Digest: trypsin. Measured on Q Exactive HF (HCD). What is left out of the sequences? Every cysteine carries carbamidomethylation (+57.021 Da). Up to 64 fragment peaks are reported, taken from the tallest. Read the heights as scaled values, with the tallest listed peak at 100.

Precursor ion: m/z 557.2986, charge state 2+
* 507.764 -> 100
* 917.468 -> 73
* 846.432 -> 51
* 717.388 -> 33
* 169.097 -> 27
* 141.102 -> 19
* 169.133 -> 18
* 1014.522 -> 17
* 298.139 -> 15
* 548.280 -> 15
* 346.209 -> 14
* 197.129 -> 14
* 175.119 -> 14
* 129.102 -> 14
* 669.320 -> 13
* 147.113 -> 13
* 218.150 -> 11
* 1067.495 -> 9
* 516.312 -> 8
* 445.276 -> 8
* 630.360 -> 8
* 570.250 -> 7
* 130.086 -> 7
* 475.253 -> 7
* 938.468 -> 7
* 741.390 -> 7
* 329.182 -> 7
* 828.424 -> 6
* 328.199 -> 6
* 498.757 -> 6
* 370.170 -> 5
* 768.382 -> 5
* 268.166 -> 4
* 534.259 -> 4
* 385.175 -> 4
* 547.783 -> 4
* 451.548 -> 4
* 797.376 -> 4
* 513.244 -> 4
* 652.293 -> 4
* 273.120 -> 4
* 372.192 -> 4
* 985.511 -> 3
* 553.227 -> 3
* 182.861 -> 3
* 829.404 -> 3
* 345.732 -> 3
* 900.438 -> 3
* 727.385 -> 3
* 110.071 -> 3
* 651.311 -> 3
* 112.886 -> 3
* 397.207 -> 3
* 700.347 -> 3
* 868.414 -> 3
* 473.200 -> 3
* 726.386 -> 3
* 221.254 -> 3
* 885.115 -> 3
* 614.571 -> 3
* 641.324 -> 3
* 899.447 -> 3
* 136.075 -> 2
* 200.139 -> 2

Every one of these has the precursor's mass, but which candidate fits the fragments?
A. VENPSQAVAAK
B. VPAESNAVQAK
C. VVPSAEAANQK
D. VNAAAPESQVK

Pick B, VPAESNAVQAK. Matching the b and y ions to the spectrum gives 4 for A, 16 for B, 3 for C and 4 for D.

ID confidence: very strong, 99%
Labelled peaks:
y1-H2O 129.102
y1-NH3 130.086
internal-PA-CO 141.102
y1 147.113
internal-PA 169.097
a2 169.133
b2 197.129
y2-H2O 200.139
y2 218.150
b3 268.166
internal-SNA 273.120
internal-PAE 298.139
y3-H2O 328.199
y3-NH3 329.182
y3 346.209
internal-PAES 385.175
b4 397.207
y4 445.276
y10-H2O++ 498.757
y10++ 507.764
y5 516.312
internal-PAESNA 570.250
y6 630.360
a7 641.324
b7-H2O 651.311
b7-NH3 652.293
b7 669.320
y7 717.388
b8 768.382
y8-H2O 828.424
y8-NH3 829.404
y8 846.432
y9-NH3 900.438
y9 917.468
y10 1014.522